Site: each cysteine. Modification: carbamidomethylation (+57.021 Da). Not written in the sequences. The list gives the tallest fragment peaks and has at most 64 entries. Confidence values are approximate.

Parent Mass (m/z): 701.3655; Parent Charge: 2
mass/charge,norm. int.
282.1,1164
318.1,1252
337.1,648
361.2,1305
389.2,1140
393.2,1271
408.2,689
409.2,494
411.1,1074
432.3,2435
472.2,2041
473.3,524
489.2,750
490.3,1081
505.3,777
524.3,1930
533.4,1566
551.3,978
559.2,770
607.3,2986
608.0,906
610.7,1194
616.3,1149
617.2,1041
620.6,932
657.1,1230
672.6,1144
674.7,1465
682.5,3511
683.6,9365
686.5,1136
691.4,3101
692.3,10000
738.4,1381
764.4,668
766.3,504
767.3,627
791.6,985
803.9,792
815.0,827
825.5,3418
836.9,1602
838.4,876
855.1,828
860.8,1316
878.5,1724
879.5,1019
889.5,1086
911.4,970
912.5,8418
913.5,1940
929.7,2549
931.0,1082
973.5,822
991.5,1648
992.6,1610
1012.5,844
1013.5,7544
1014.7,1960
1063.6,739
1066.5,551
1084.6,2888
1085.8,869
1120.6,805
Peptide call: LGFATSSDVIEMK[Label:2H(4)]
Confidence: very strong
Formula: C61H96[2H]4N14O21S; Calculated monoisotopic mass: 1400.7159 Da; Precursor mass error: +0.4 ppm; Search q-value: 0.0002; Protein match: Exosome RNA helicase MTR4 (MTREX, P42285); Protein's organism: Homo sapiens; Neutral mass: 1400.716 Da
Fragment assignments: y2 = 282.1, b3 = 318.1, b4 = 389.2, y3 = 411.1, b5-H2O = 472.2, b5 = 490.3, y4 = 524.3, b6-H2O = 559.2, y11^2 = 616.3, prec-H2O^2 = 692.3, y6 = 738.4, y7 = 825.5, b9 = 878.5, b9 13C = 879.5, y8 = 912.5, y8 13C = 913.5, b10-H2O = 973.5, b10 = 991.5, y9 = 1013.5, y10-H2O = 1066.5, y10 = 1084.6, y10 13C = 1085.8, b11 = 1120.6

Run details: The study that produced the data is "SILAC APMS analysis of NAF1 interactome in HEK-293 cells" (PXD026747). Sample source (organism): Homo sapiens. Digest: trypsin. The data come from LTQ Orbitrap Elite. Fragment tolerance: 0.5 m/z.